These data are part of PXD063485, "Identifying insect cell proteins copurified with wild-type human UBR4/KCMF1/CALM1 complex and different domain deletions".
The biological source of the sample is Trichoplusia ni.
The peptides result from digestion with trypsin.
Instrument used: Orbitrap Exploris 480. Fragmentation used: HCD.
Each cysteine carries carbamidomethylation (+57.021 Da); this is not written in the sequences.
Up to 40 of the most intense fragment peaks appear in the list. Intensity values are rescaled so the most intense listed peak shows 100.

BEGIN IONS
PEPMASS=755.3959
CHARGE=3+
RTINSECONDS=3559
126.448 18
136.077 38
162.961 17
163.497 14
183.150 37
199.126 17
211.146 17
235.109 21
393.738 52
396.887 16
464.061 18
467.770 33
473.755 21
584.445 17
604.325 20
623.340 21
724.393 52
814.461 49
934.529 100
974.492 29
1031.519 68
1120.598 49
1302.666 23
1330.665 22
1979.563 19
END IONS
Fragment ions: 623.340: y5, 724.393: y6, 934.529: y8, 467.770: y8++, 1120.598: y10, 235.109: b2, 604.325: b5, 814.461: b7, 974.492: b8, 1031.519: b9, 1330.665: b12, 1302.666: a12, 183.150: internal-PL-CO, 211.146: internal-PL, 136.077: immonium Y
Suggested sequence: YAVRNPLCGIGEPITSELFK - 90%
Chemical formula: C102H162N26O30S; Calculated monoisotopic mass: 2263.1671 Da; Mass error: -0.5 ppm; Intensity explained: 73%; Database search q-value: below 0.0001; Protein match: Trafficking protein particle complex subunit (LOC113506277, A0A7E5WVQ2); Residues: 108-127; Protein's organism: Trichoplusia ni; Precursor neutral mass: 2263.166 Da; Order not shown by the fragments: Y1-A2, V3-N5, P6-L7, G11-E12, P13-I14, S16-K20